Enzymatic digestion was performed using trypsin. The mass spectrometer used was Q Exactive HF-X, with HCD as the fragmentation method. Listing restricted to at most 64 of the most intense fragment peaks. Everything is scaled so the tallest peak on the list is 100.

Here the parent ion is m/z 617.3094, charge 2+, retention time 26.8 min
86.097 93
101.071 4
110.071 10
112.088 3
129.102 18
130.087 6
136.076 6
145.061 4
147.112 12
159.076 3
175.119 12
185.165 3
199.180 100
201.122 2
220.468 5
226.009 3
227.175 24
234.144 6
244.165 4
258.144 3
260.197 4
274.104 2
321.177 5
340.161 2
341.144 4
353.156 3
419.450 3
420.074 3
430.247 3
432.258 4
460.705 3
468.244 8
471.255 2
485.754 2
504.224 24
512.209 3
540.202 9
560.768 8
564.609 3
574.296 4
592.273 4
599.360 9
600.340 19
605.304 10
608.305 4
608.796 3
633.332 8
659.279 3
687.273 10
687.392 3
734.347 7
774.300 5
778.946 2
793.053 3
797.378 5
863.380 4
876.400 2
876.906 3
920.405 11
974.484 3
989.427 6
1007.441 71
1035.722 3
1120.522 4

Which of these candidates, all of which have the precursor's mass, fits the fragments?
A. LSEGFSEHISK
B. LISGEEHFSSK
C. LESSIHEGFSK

B

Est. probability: 99%
Matched peaks: [(86.097, "imm L/I"), (110.071, "imm H"), (129.102, "y1-H2O"), (130.087, "y1-NH3"), (145.061, "int. SG"), (147.112, "y1"), (199.180, "a2"), (201.122, "int. IS"), (227.175, "b2"), (234.144, "y2"), (258.144, "int. ISG"), (274.104, "int. SGE"), (321.177, "y3"), (460.705, "y8 2+"), (468.244, "y4"), (504.224, "y9 2+"), (560.768, "y10 2+"), (605.304, "y5"), (608.305, "prec-H2O 2+"), (608.796, "prec-NH3 2+"), (734.347, "y6"), (863.380, "y7"), (920.405, "y8"), (989.427, "y9-H2O"), (1007.441, "y9"), (1120.522, "y10")]